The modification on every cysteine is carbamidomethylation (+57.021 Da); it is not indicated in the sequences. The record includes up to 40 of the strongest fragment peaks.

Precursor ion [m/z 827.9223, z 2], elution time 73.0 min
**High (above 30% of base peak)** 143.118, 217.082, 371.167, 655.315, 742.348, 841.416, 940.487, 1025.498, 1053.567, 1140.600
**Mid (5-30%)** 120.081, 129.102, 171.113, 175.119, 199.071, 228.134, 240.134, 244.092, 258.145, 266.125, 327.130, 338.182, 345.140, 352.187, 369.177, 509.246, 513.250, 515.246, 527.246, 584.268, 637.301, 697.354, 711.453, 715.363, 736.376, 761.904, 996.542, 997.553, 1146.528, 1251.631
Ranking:
#1 GISEQSLVVSGVQHQS 99%
PTMs: none
Theoretical neutral mass: 1653.8322 Da
Mass error: -1.3 ppm
Matched intensity: 73%
Cleavages seen: 9 of 15
Neutral mass: 1653.830 Da
Residues whose order the peaks leave open: G1-I2, E4-Q5, G11-Q13, H14-S16
Fragment ions:
- a2, 143.12
- b2, 171.11
- y2-NH3, 217.08
- internal VQ, 228.13
- b3-H2O, 240.13
- b3, 258.15
- internal QH, 266.13
- internal SEQ-H2O, 327.13
- internal SEQ, 345.14
- b4-H2O, 369.18
- y3, 371.17
- b5, 515.25
- b6-H2O, 584.27
- y6-H2O, 637.30
- y6, 655.32
- b7-H2O, 697.35
- b7, 715.36
- y7, 742.35
- y8, 841.42
- y9, 940.49
- y10, 1053.57
- y11, 1140.60
- y12-NH3, 1251.63

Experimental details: Sampled organism(s): Homo sapiens. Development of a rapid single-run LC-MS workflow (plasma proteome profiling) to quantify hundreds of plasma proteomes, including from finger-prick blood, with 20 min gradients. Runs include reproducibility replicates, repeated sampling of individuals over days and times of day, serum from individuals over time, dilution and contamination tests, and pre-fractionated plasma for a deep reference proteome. The sample: extract: depleted plasma, basic reversed-phase peptide fraction; fraction: 7. Fragmentation mode: HCD.